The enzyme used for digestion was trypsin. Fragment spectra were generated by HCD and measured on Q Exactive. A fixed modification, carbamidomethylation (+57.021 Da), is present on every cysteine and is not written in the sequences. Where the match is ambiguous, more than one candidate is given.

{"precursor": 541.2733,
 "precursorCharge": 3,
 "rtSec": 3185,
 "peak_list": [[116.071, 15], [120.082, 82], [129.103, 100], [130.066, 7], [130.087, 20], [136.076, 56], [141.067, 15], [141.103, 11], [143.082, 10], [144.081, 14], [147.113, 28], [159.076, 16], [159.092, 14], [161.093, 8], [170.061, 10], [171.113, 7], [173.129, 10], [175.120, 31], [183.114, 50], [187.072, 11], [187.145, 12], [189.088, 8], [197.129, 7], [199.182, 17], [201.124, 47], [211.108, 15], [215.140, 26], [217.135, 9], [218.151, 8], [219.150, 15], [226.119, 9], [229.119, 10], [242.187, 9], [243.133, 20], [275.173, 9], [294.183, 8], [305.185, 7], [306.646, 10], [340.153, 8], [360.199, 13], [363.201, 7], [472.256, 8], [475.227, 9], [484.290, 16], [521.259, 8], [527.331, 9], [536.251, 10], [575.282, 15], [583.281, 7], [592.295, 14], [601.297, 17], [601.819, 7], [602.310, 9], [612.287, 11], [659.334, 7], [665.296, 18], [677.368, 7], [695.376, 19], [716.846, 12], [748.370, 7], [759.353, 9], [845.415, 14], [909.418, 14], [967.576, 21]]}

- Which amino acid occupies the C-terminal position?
  Lysine, K.

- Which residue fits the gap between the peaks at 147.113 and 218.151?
  A difference of 71.038 is observed; it matches alanine (A), residue mass 71.037.

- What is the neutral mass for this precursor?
  Mass (neutral) 1620.798 Da, computed as (m/z − 1.00728) × 3.

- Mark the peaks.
  y1+ 147.113, y2+ 218.151, y3+ 275.173, y5+ 536.251, y6+ 665.296, y8+ 909.418, b2+ 229.119, y1-H2O+ 129.103, y1-NH3+ 130.087, y5-CH4SO+ 472.256, y6-CH4SO+ 601.297, y7-CH4SO+ 748.370, y8-CH4SO+ 845.415, b2-H2O+ 211.108, b3-H2O+ 340.153, b6-H2O+ 695.376, a2+ 201.124, imm. F 120.082

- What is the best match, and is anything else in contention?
  EVELKNPFENM[+15.9949]GAK, 90%

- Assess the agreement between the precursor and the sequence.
  The m/z calculates to 541.2679, so the error is +10.0 ppm.

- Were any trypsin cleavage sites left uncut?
  The chain stayed uncut after K5, which makes 1.

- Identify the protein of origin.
  Chaperonin GroEL (groEL, Q1PY41, Kuenenia stuttgartiensis), residues 59 to 72 (not unique: other genes encoding it, 1).

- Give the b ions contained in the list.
  b2.